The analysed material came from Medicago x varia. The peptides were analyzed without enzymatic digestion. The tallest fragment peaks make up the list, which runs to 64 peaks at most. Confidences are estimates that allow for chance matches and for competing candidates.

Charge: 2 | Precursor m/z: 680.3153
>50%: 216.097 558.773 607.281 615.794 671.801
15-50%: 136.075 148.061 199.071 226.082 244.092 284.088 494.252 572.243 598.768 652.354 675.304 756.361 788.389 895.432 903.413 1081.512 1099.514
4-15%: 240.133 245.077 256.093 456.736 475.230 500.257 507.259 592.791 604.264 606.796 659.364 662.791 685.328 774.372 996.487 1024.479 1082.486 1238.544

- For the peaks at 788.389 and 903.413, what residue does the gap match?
  With a residue mass of 115.027, aspartate (D) matches the gap of 115.024.

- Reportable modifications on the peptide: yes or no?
  None.

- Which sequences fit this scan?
  NEGRDLAREGNE (confidence 0.99)

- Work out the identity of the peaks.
  y(1) (148.061) | a(2) (216.097) | b(2)-H2O (226.082) | b(2) (244.092) | y(2)-NH3 (245.077) | b(3)-NH3 (284.088) | b(8)++ (456.736) | y(10)++ (558.773) | b(5) (572.243) | y(5) (604.264) | b(11)++ (606.796) | prec-NH3++ (671.801) | y(6) (675.304) | b(6) (685.328) | b(7) (756.361) | y(7) (788.389) | b(8)-NH3 (895.432) | y(8) (903.413) | b(9)-NH3 (1024.479) | b(10)-NH3 (1081.512) | y(10)-NH3 (1099.514)

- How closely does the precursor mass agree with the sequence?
  The error is -1.0 ppm relative to the theoretical m/z of 680.3160.

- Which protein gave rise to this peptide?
  Ribulose bisphosphate carboxylase large chain (rbcL, P04991, Medicago sativa), residues 432 to 443 (other genes whose proteins hold it: 7).

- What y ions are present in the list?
  y1, y5, y6, y7, y8 and y10.

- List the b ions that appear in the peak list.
  b2, b5, b6, b7, b8 and b11.